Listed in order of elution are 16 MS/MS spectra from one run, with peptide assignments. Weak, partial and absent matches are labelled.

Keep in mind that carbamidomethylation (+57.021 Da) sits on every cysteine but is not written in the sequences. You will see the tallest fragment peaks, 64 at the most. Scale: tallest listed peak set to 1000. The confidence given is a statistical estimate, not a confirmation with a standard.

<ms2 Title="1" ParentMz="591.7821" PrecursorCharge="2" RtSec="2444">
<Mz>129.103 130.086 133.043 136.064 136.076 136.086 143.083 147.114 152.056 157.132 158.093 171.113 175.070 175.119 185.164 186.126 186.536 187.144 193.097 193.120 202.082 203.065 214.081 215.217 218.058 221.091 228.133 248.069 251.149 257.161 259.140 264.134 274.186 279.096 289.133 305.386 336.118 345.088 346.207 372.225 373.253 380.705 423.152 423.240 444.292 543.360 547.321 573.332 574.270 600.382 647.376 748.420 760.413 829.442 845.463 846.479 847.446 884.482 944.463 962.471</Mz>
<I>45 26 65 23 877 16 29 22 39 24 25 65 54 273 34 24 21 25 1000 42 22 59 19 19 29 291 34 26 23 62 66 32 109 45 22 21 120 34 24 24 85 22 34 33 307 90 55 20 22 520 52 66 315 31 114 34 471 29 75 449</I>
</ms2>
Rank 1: GYDSCGVAVVR (firm, 99%)
PTMs: only the fixed ones
Precursor mass error: -0.2 ppm
Source protein: Glutamine--fructose-6-phosphate aminotransferase [isomerizing] (glmS, Q1LS03)
Protein positions: 28-38
Species: Cupriavidus metallidurans
Peak assignments:
m/z 133.043: imm. C(cam)
m/z 136.076: imm. Y
m/z 158.093: y1-NH3
m/z 171.113: VA internal
m/z 175.070: DS-CO internal
m/z 175.119: y1
m/z 193.097: a2
m/z 203.065: DS internal
m/z 218.058: CG internal
m/z 221.091: b2
m/z 228.133: GVA internal
m/z 248.069: SC internal
m/z 257.161: y2-NH3
m/z 274.186: y2
m/z 279.096: YD internal
m/z 336.118: b3
m/z 373.253: y3
m/z 423.152: b4
m/z 444.292: y4
m/z 543.360: y5
m/z 600.382: y6
m/z 760.413: y7
m/z 847.446: y8
m/z 944.463: y9-H2O
m/z 962.471: y9

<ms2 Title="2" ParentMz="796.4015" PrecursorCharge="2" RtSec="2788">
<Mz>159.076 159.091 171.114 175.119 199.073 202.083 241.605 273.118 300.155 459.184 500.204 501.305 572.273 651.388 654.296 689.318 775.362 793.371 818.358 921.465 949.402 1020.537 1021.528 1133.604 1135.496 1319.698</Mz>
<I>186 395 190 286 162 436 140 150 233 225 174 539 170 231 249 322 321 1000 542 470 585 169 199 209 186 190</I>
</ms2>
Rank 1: NSAGEIVKPSDEAFK (good, 90%)
PTMs: none
Precursor mass error: -0.3 ppm
Source protein: Phosphate-binding protein PstS (pstS, Q1LLB2)
Protein positions: 233-247
Species: Cupriavidus metallidurans
Peak assignments:
m/z 159.076: SA internal
m/z 202.083: b2
m/z 273.118: b3
m/z 300.155: GEI internal
m/z 459.184: b5
m/z 572.273: b6
m/z 654.296: b7-NH3
m/z 775.362: y7-H2O
m/z 793.371: y7
m/z 921.465: y8
m/z 1020.537: y9
m/z 1133.604: y10
m/z 1319.698: y12

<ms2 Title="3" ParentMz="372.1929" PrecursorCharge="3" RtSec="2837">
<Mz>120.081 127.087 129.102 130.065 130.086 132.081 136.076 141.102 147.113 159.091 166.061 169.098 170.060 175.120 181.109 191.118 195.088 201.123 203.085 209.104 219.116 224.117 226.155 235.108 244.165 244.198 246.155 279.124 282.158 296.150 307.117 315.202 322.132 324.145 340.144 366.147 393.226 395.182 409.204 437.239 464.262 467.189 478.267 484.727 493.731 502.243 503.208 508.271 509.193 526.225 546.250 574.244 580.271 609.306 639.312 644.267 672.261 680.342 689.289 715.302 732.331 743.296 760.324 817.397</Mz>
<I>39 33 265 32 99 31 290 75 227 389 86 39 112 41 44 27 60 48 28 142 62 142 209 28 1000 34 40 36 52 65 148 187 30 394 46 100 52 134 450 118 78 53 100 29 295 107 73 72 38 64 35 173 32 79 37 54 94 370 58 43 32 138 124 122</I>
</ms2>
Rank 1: VHDDLAAFAR (good, 90%)
PTMs: none
Precursor mass error: +0.1 ppm
Source protein: D,D-heptose 1,7-bisphosphate phosphatase (gmhB, Q1LR95)
Protein positions: 169-178
Species: Cupriavidus metallidurans
Peak assignments:
m/z 120.081: imm. F
m/z 175.120: y1
m/z 224.117: y4-NH3(2+)
m/z 246.155: y2
m/z 393.226: y3
m/z 464.262: y4
m/z 467.189: b4
m/z 580.271: b5
Apparently also in the isolation window: IWHAMYAPK (3+, m/z 372.86): y1 147.113, y2 244.165, y3 315.202, y4 478.267, y5 609.306, b5 639.312, y6 680.342, y7 817.397

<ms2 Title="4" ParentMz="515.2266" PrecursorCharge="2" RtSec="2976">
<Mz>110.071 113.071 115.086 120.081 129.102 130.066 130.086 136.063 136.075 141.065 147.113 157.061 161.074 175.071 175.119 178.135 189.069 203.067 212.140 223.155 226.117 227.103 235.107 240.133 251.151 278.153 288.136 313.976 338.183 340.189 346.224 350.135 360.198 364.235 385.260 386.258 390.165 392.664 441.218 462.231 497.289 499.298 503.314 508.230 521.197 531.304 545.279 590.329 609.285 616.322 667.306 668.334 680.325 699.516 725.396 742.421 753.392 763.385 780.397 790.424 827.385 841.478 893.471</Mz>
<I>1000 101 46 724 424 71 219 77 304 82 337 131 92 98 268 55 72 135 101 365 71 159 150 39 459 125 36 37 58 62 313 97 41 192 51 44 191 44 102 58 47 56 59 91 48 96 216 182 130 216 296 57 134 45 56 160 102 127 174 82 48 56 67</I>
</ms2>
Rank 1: SDFATWM(ox)R (firm, 99%)
PTMs: oxidation on M7
Precursor mass error: +0.1 ppm
Source protein: Geranyltranstransferase (ispA, Q1LK33)
Protein positions: 2-9
Species: Cupriavidus metallidurans
Peak assignments:
m/z 120.081: imm. F
m/z 175.071: a2
m/z 175.119: y1
m/z 203.067: b2
m/z 350.135: b3
m/z 508.230: y3
m/z 609.285: y4
m/z 616.322: y5-CH4SO
m/z 680.325: y5
m/z 763.385: y6-CH4SO
m/z 827.385: y6
Apparently also in the isolation window: HLLPEYMK (2+, m/z 515.77): y1 147.113, b2 251.151, y2 278.153, b3 364.235, y3 441.218, b5 590.329, b6 753.392, y6 780.397

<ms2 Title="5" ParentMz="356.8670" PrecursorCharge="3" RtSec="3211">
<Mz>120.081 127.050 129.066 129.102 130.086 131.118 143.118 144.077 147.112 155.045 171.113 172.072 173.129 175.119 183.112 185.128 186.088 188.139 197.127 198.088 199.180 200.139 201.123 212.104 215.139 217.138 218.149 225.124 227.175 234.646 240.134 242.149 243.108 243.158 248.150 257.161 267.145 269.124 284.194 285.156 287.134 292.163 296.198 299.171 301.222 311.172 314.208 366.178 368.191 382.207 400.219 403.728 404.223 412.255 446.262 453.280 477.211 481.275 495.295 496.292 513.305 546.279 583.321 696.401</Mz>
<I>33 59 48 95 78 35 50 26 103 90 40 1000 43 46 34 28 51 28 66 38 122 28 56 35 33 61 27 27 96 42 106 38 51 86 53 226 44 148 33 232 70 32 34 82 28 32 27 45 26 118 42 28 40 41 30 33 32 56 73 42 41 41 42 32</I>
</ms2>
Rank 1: MLQLHDLAK (good, 90%)
PTMs: none
Precursor mass error: -0.5 ppm
Source protein: 3-deoxy-D-manno-oct-2-ulosonic acid (Kdo) hydroxylase (Rmet_0157, Q1LS33)
Protein positions: 216-224
Species: Cupriavidus metallidurans
Peak assignments:
m/z 129.102: y1-H2O
m/z 130.086: y1-NH3
m/z 147.112: y1
m/z 200.139: y2-H2O
m/z 201.123: y2-NH3
m/z 217.138: a2
m/z 218.149: y2
m/z 292.163: y5(2+)
m/z 314.208: y3-NH3
m/z 403.728: y7-H2O(2+)
m/z 404.223: y7-NH3(2+)
m/z 446.262: y4
m/z 583.321: y5
m/z 696.401: y6

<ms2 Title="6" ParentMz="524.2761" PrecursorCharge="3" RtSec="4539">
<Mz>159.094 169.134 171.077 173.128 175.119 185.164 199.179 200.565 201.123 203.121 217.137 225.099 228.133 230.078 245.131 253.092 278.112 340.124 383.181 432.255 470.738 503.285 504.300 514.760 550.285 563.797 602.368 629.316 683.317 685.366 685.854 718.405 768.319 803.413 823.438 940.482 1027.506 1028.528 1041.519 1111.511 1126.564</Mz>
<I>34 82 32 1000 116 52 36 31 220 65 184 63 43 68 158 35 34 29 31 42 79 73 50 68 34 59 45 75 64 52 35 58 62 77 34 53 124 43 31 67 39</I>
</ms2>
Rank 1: TVIMVSHDIDEAIK (good, 90%)
PTMs: none
Precursor mass error: -0.5 ppm
Source protein: Quaternary amine transport ATP-binding protein (Rmet_0802, Q1LQ88)
Protein positions: 193-206
Species: Cupriavidus metallidurans
Peak assignments:
m/z 173.128: a2
m/z 201.123: b2
m/z 217.137: IM-CO internal
m/z 225.099: SH internal
m/z 245.131: IM internal
m/z 253.092: HD internal
m/z 340.124: SHD internal
m/z 470.738: y8(2+)
m/z 563.797: y10(2+)
m/z 629.316: y11(2+)
m/z 685.854: y12(2+)
m/z 803.413: y7
m/z 940.482: y8
m/z 1027.506: y9
m/z 1126.564: y10

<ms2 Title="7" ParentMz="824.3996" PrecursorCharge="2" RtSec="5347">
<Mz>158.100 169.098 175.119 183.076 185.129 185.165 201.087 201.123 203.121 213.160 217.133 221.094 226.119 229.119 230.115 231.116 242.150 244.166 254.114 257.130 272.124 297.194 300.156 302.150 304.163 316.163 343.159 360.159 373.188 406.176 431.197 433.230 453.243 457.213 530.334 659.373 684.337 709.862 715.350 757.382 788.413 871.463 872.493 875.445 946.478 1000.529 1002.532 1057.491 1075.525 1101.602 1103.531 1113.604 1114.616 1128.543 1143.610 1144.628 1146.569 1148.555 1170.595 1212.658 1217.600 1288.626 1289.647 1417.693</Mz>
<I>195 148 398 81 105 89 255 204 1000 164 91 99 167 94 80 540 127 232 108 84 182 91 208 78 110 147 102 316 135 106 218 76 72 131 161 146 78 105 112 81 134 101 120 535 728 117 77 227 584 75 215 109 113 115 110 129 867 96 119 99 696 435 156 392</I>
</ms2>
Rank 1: MVEAAAEASEELLER (firm, 99%)
PTMs: none
Precursor mass error: +1.5 ppm
Source protein: Elongation factor G 2 (fusA2, Q1LAN7)
Protein positions: 222-236
Species: Cupriavidus metallidurans
Peak assignments:
m/z 175.119: y1
m/z 183.076: EA-H2O internal
m/z 201.087: EA internal
m/z 201.123: VE-CO internal
m/z 203.121: a2
m/z 229.119: VE internal
m/z 231.116: b2
m/z 254.114: EAA-H2O internal
m/z 272.124: EAA internal
m/z 300.156: VEA internal
m/z 304.163: y2
m/z 343.159: EAAA internal
m/z 360.159: b3
m/z 431.197: b4
m/z 530.334: y4
m/z 659.373: y5
m/z 788.413: y6
m/z 875.445: y7
m/z 946.478: y8
m/z 1075.525: y9
m/z 1128.543: y10-H2O
m/z 1146.569: y10
m/z 1217.600: y11
m/z 1288.626: y12
m/z 1417.693: y13

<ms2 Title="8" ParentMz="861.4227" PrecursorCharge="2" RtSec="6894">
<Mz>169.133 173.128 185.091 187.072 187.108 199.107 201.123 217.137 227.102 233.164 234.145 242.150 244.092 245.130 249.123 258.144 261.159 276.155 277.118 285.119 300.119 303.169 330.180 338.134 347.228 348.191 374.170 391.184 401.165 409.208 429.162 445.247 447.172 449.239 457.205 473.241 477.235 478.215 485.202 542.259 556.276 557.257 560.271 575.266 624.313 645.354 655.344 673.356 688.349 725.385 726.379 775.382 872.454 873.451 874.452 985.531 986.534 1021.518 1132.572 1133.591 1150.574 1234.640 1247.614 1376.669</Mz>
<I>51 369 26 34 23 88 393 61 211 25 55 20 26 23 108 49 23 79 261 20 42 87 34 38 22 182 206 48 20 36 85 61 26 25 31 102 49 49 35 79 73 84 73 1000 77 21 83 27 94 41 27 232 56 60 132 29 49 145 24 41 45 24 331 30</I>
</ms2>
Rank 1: ADGSGTTFIFTNYLSK (good, 90%)
PTMs: none
Precursor mass error: +0.0 ppm
Source protein: Phosphate-binding protein PstS (pstS, Q1LLB2)
Protein positions: 157-172
Species: Cupriavidus metallidurans
Peak assignments:
m/z 187.072: b2
m/z 234.145: y2
m/z 244.092: b3
m/z 347.228: y3
m/z 725.385: y6
m/z 872.454: y7
m/z 873.451: y7 13C
m/z 985.531: y8

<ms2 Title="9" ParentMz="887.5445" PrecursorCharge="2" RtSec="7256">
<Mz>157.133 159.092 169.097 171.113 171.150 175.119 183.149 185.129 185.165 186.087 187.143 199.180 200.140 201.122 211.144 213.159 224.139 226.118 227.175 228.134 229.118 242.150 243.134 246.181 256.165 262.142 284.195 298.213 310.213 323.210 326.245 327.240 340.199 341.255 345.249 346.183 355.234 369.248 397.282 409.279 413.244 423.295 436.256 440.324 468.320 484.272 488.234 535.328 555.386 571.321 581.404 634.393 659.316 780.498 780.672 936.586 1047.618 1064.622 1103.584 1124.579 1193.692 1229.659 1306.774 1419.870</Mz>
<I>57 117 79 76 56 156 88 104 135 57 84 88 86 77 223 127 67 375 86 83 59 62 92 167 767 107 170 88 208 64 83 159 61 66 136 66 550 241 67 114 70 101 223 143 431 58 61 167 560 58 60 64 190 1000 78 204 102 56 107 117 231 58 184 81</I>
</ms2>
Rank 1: AALVLIEQGVPQPIVVK (firm, 99%)
PTMs: none
Precursor mass error: -1.1 ppm
Source protein: DUF1488 domain-containing protein (Rmet_1187, Q1LP53)
Protein positions: 65-81
Species: Cupriavidus metallidurans
Peak assignments:
m/z 157.133: AL-CO internal
m/z 183.149: PI-CO internal
m/z 185.129: AL internal
m/z 185.165: LV-CO internal
m/z 186.087: QG internal
m/z 199.180: LI-CO internal
m/z 211.144: PI internal
m/z 213.159: LV internal
m/z 226.118: PQ internal
m/z 227.175: LI internal
m/z 243.134: IE internal
m/z 246.181: y2
m/z 256.165: b3
m/z 284.195: ALV internal
m/z 310.213: PIV internal
m/z 326.245: LVL internal
m/z 327.240: y3-H2O
m/z 345.249: y3
m/z 355.234: b4
m/z 397.282: ALVL internal
m/z 409.279: PIVV internal
m/z 436.256: PQPI internal
m/z 440.324: y4-H2O
m/z 468.320: b5
m/z 535.328: PQPIV internal
m/z 555.386: y5
m/z 581.404: b6
m/z 634.393: PQPIVV internal
m/z 780.498: y7
m/z 936.586: y9
m/z 1047.618: y10-NH3
m/z 1193.692: y11
m/z 1306.774: y12
m/z 1419.870: y13

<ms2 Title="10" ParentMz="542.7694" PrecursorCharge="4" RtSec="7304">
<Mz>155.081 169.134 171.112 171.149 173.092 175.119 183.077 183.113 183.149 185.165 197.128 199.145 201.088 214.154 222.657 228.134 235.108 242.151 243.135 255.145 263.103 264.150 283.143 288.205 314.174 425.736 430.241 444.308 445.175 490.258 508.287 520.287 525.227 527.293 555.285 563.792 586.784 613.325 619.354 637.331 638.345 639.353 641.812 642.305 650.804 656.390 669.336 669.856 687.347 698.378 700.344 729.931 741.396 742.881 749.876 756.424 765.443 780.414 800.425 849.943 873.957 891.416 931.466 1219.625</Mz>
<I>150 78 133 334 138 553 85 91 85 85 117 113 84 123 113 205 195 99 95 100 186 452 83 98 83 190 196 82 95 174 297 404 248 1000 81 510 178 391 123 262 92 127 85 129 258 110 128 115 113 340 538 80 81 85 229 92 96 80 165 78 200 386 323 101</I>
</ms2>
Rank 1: EAFDFYGIVFEGHPDLRR (firm, 99%)
PTMs: none
Precursor mass error: -0.1 ppm
Source protein: NADH-quinone oxidoreductase subunit C (nuoC, Q1LPW1)
Protein positions: 122-139
Species: Cupriavidus metallidurans
Peak assignments:
m/z 173.092: a2
m/z 175.119: y1
m/z 183.077: b2-H2O
m/z 201.088: b2
m/z 222.657: y3(2+)
m/z 425.736: y7(2+)
m/z 444.308: y3
m/z 445.175: b4-H2O
m/z 490.258: y8(2+)
m/z 555.285: y9-NH3(2+)
m/z 563.792: y9(2+)
m/z 613.325: y10(2+)
m/z 639.353: y5-NH3
m/z 656.390: y5
m/z 698.378: y12(2+)

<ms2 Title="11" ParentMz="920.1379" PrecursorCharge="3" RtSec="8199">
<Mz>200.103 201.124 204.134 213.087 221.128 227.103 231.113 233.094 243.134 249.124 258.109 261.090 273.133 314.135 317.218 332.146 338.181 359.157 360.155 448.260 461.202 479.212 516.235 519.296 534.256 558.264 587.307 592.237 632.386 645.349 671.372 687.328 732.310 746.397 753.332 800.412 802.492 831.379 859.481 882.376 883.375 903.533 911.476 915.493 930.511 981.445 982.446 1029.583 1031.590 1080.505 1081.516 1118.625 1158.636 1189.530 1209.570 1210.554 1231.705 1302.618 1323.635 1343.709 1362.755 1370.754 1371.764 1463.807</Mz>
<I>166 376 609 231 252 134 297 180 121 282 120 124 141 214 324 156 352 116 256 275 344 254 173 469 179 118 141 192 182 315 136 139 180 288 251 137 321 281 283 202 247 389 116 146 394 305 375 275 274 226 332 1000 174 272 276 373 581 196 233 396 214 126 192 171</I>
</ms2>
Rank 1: THYCGLVTEQLIGQEVALTGWVQR (good, 90%)
PTMs: only the fixed ones
Precursor mass error: +0.4 ppm
Source protein: Aspartate--tRNA(Asp/Asn) ligase (aspS, Q1LRG2)
Protein positions: 6-29
Species: Cupriavidus metallidurans
Peak assignments:
m/z 645.349: y5
m/z 732.310: b6
m/z 746.397: y6
m/z 831.379: b7
m/z 859.481: y7
m/z 930.511: y8
m/z 1029.583: y9
m/z 1158.636: y10
m/z 1189.530: b10
m/z 1302.618: b11
m/z 1343.709: y12

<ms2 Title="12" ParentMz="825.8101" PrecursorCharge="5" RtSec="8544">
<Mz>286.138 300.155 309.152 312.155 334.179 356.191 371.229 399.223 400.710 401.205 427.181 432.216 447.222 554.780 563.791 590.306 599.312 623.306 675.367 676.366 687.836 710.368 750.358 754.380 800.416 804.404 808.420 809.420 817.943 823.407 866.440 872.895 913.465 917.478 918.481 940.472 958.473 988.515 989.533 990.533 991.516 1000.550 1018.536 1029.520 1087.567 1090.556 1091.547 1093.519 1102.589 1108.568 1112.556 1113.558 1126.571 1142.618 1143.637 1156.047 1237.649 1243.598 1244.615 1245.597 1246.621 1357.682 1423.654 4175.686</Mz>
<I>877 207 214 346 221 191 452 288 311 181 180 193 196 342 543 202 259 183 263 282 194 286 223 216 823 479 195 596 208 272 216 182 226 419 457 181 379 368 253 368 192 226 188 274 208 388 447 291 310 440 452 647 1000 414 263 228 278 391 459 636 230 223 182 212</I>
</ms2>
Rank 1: VEGLPDVPTFGEM(ox)GLKEPNDPAWYGLVAPAGTPDDVINK (tentative, 60%)
Peak assignments:
m/z 286.138: b3
m/z 300.155: EGL internal
m/z 312.155: PDV internal
m/z 371.229: a4
m/z 399.223: b4
m/z 400.710: y7(2+)
m/z 427.181: PDDV internal
m/z 554.780: y11-H2O(2+)
m/z 563.791: y11(2+)
m/z 590.306: y12-H2O(2+)
m/z 599.312: y12(2+)
m/z 710.368: b7
m/z 800.416: y7
m/z 940.472: y9-H2O
m/z 958.473: y9
m/z 1029.520: y10
m/z 1108.568: y11-H2O
m/z 1112.556: b11
m/z 1126.571: y11

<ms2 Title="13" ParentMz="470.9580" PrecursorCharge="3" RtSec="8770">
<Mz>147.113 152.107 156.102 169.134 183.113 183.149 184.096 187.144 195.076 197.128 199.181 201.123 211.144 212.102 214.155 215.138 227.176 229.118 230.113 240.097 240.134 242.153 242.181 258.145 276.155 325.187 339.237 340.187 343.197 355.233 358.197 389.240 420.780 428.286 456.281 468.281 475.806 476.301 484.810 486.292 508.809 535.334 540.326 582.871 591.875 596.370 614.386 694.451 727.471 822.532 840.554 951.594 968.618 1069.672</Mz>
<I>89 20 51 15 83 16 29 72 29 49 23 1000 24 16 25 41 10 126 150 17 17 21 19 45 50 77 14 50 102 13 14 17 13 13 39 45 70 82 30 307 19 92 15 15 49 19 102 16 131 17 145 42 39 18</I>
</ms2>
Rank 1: DLLTQLLKPLEK (firm, 99%)
PTMs: none
Precursor mass error: +2.0 ppm
Source protein: Signal recognition particle receptor FtsY (ftsY, Q1LRQ9)
Protein positions: 120-131
Species: Cupriavidus metallidurans
Peak assignments:
m/z 147.113: y1
m/z 183.149: PL-CO internal
m/z 187.144: LT-CO internal
m/z 197.128: LT-H2O internal
m/z 199.181: LL-CO internal
m/z 201.123: a2
m/z 211.144: PL internal
m/z 212.102: TQ-H2O internal
m/z 215.138: LT internal
m/z 227.176: LL internal
m/z 229.118: b2
m/z 230.113: TQ internal
m/z 258.145: y2-H2O
m/z 276.155: y2
m/z 325.187: LTQ-H2O internal
m/z 339.237: LKP internal
m/z 340.187: PLE internal
m/z 343.197: LTQ internal
m/z 355.233: y6-H2O(2+)
m/z 389.240: y3
m/z 420.780: y7(2+)
m/z 456.281: LLTQ internal
m/z 468.281: y4-H2O
m/z 475.806: y8-H2O(2+)
m/z 476.301: y8-NH3(2+)
m/z 484.810: y8(2+)
m/z 486.292: y4
m/z 535.334: y9(2+)
m/z 582.871: y10-H2O(2+)
m/z 591.875: y10(2+)
m/z 614.386: y5
m/z 727.471: y6
m/z 840.554: y7
m/z 951.594: y8-NH3
m/z 968.618: y8

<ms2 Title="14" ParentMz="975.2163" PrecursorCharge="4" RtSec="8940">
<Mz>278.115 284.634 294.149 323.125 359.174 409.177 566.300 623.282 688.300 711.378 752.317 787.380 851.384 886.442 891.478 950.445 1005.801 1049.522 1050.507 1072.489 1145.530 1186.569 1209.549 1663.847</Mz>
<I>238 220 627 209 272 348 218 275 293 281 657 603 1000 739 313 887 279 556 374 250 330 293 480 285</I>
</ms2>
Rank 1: IEISNDELDDLVIARPDGTPTYNFCVVVDDLDM(ox)K (tentative, 60%)
Peak assignments:
m/z 278.115: YN internal
m/z 294.149: y2
m/z 359.174: CVV internal
m/z 409.177: y3
m/z 623.282: PTYNF internal
m/z 752.317: y6
m/z 851.384: y7
m/z 950.445: y8
m/z 1049.522: y9
m/z 1209.549: y10

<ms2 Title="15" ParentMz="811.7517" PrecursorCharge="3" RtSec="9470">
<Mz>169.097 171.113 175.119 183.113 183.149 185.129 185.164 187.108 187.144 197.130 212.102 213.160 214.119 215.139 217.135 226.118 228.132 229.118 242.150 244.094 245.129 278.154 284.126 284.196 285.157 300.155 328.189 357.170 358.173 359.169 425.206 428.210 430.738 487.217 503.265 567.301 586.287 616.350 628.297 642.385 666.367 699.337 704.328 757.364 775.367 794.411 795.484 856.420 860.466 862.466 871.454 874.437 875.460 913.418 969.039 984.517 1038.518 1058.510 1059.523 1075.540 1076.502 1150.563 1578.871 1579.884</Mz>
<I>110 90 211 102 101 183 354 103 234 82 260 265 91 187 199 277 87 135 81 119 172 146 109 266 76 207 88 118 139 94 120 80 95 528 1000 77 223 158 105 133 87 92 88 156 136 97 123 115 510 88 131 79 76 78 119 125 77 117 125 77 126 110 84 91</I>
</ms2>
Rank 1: TLTDCIAVDSVIADVPFIPQMK (good, 90%)
PTMs: only the fixed ones
Precursor mass error: +0.1 ppm
Source protein: Amidase (Rmet_1873, Q1LM74)
Protein positions: 218-239
Species: Cupriavidus metallidurans
Peak assignments:
m/z 187.144: a2
m/z 197.130: b2-H2O
m/z 215.139: b2
m/z 278.154: y2
m/z 284.196: IAV internal
m/z 300.155: IAD internal
m/z 430.738: y7(2+)
m/z 503.265: y4
m/z 616.350: y5
m/z 704.328: b6
m/z 775.367: b7
m/z 856.420: b8-H2O
m/z 860.466: y7
m/z 874.437: b8
m/z 1076.502: b10

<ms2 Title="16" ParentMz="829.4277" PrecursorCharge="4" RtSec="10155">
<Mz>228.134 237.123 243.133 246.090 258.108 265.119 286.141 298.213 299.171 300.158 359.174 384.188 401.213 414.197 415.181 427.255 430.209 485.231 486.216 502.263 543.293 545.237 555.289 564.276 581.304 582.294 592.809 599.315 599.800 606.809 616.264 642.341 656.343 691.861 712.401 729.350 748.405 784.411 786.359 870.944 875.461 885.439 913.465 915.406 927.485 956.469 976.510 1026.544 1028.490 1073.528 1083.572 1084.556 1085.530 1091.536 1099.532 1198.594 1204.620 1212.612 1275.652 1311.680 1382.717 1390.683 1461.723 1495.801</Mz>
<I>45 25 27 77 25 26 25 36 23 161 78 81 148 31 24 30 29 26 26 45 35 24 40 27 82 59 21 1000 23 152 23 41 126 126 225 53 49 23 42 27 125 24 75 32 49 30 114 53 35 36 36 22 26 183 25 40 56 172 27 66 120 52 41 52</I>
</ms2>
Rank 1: LALEGDKGELGEVAIMNLADALDTYIPTPER (firm, 99%)
PTMs: none
Precursor mass error: +2.0 ppm
Source protein: Elongation factor Tu (tuf1, Q1LI13)
Protein positions: 177-207
Species: Cupriavidus metallidurans
Peak assignments:
m/z 228.134: NL internal
m/z 237.123: TY-CO internal
m/z 243.133: LE internal
m/z 246.090: MN internal
m/z 258.108: ADA internal
m/z 265.119: TY internal
m/z 286.141: GEV internal
m/z 298.213: b3
m/z 299.171: NLA internal
m/z 300.158: y5(2+)
m/z 359.174: IMN internal
m/z 384.188: y3-NH3
m/z 401.213: y3
m/z 414.197: NLAD internal
m/z 415.181: LEGD internal
m/z 427.255: b4
m/z 430.209: AIMN internal
m/z 485.231: y4-NH3
m/z 502.263: y4
m/z 582.294: y5-NH3
m/z 606.809: b12(2+)
m/z 656.343: b13(2+)
m/z 691.861: b14(2+)
m/z 712.401: y6
m/z 748.405: b15(2+)
m/z 870.944: b17(2+)
m/z 875.461: y7
m/z 913.465: b9
m/z 927.485: b18(2+)
m/z 976.510: y8
m/z 1026.544: b10
m/z 1073.528: y9-H2O
m/z 1083.572: b11
m/z 1091.536: y9
m/z 1204.620: y10
m/z 1212.612: b12
m/z 1275.652: y11
m/z 1311.680: b13
m/z 1382.717: b14
m/z 1390.683: y12
m/z 1461.723: y13
m/z 1495.801: b15

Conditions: Derived from Cupriavidus metallidurans CH34. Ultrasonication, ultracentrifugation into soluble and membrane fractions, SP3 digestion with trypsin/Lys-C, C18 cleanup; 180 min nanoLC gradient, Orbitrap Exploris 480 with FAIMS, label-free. Experimental condition: medium: Tris-buffered mineral salt medium with sodium gluconate. Digestion of the proteins employed trypsin. Spectra were acquired by HCD fragmentation; the instrument was Orbitrap Exploris 480.